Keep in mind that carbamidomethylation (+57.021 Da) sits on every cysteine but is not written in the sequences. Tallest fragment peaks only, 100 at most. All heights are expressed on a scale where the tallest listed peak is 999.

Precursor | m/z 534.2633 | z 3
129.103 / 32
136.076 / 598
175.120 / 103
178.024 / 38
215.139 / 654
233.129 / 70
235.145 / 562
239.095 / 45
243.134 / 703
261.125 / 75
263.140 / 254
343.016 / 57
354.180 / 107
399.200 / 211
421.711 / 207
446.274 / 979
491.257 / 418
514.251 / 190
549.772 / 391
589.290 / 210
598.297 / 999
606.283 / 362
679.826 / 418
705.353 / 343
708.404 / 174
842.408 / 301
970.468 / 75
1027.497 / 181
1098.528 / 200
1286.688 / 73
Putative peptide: IEYPAGQHVDSTQR [confident]
PTMs: none | Chemical formula: C68H105N21O24 | Calculated monoisotopic mass: 1599.7641 Da | Precursor error: +2.5 ppm | Explained intensity: 75% | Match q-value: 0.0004 | Stretches of unproven order: I1-E2, S11-Q13
Peak assignments:
y(11)++: 598.297
b(2)+: 243.134
a(2)+: 215.139
immonium Y: 136.076
y(12)++: 679.826
y(4)+: 491.257
y(10)++: 549.772
y(5)+: 606.283
y(6)+: 705.353
y(7)+: 842.408
y(11)+++: 399.200
y(11)-H2O++: 589.290
y(7)++: 421.711
y(10)+: 1098.528
y(9)++: 514.251
y(9)+: 1027.497
int. PAGQ: 354.180
y(1)+: 175.120
int. YP: 261.125
y(8)+: 970.468
int. YP-CO: 233.129

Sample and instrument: Digestion of the proteins employed trypsin. Fragmentation: HCD; instrument: Q Exactive.